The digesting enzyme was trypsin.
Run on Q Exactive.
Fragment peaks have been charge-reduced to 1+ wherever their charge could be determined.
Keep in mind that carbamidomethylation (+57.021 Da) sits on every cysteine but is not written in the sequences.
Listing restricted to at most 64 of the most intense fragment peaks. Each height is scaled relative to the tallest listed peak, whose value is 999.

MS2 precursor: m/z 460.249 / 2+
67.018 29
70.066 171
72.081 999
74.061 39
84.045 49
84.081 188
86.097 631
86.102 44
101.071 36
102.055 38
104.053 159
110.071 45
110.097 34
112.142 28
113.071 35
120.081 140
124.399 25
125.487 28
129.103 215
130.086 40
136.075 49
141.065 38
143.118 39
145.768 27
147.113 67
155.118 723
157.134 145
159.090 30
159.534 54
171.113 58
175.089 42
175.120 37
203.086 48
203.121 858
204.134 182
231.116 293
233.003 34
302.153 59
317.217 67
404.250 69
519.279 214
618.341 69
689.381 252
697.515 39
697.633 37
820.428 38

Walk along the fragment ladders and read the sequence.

Charge 2+ and m/z 460.249 put the neutral mass of the precursor at 918.483 Da.

Start at 19.018 (water plus a proton) and follow the y series from the C-terminus:
y1 147.113: +128.095 = K
y2 204.134: +57.021 = G
y3 317.217: +113.083 = L/I
y4 404.250: +87.033 = S
y5 519.279: +115.029 = a mass that would fit D
y6 618.341: +99.062 = V
y7 689.381: +71.040 = A
y8 820.428: +131.047 = M
Difference between MH+ and the last y ion: 99.06 = V

b ions read from the N-terminal end; the starting point is a proton (1.007):
b2 231.116: +230.109 = a gap (could be E + T, or M + V, in either order)
b3 302.153: +71.037 = A

These singly charged ions give only part of the sequence: VMAV[115.029 Da]SLGK. L = Leu or Ile.

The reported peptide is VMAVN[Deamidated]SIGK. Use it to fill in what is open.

115.029: N[Deamidated], 115.027 by calculation
Whole peptide: calculated 918.484 Da, measured 918.483.

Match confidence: near certain
Annotated peaks: y1 = 147.113, y2 = 204.134, y3 = 317.217, y4 = 404.250, y5 = 519.279, y6 = 618.341, y7 = 689.381, y8 = 820.428, b2 = 231.116, b3 = 302.153, y1-H2O = 129.103, y1-NH3 = 130.086, a2 = 203.121, int. AV-CO = 143.118, int. AV = 171.113, int. MA-CO = 175.089, int. MA = 203.086, Imm-V = 72.081, Imm-K-NH3 = 84.081, Imm-L/I = 86.097, Imm-M = 104.053